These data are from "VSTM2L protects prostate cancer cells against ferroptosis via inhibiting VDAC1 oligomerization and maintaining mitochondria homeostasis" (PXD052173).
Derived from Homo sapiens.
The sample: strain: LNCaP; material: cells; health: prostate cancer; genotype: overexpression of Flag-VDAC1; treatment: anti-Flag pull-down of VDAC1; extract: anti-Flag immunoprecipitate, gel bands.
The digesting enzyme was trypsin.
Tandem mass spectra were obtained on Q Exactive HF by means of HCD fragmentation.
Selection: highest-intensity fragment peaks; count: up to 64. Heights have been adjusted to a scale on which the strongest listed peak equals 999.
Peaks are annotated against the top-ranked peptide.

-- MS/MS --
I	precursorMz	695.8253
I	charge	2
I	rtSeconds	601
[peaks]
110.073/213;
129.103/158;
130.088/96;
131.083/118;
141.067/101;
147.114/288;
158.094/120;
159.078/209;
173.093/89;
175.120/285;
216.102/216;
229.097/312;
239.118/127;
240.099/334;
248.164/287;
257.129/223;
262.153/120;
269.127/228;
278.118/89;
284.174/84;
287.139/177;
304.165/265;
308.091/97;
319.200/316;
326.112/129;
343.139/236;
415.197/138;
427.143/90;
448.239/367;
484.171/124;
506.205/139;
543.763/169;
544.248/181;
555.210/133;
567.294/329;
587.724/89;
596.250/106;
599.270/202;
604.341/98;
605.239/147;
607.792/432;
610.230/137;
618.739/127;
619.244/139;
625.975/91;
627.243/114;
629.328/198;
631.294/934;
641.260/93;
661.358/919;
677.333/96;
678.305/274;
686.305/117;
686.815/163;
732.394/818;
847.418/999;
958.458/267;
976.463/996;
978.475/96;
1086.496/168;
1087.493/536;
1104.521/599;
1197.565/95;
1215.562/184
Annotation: {"y1": 147.114, "y2": 248.164, "y3": 319.200, "y4": 448.239, "y5": 604.341, "y6": 661.358, "y7": 732.394, "y8": 847.418, "y9": 976.463, "y10": 1104.521, "b2": 159.078, "b3": 287.139, "b4": 415.197, "y1-H2O": 129.103, "y1-NH3": 130.088, "y9-H2O": 958.458, "y10-H2O": 1086.496, "y10-NH3": 1087.493, "y10-H2O^2": 543.763, "y10-NH3^2": 544.248, "y11-NH3": 1215.562, "y11-H2O^2": 607.792, "b2-H2O": 141.067, "b3-H2O": 269.127, "b6-H2O": 641.260, "a2": 131.083, "prec-H2O^2": 686.815, "internal-AT": 173.093, "internal-SQ": 216.102, "internal-QQ": 257.129}
Possible sequences: {"ASQQEDAGK[+27.9949]EATK": "strong"}
Modifications: formylation on K9
Intensity explained: 61%
Bond coverage: 11 of 12
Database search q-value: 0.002
Protein match: V-set and transmembrane domain-containing protein 2-like protein (VSTM2L, Q96N03)
Residues: 100-112
Taxon: Homo sapiens
Stretches of unproven order: A1-S2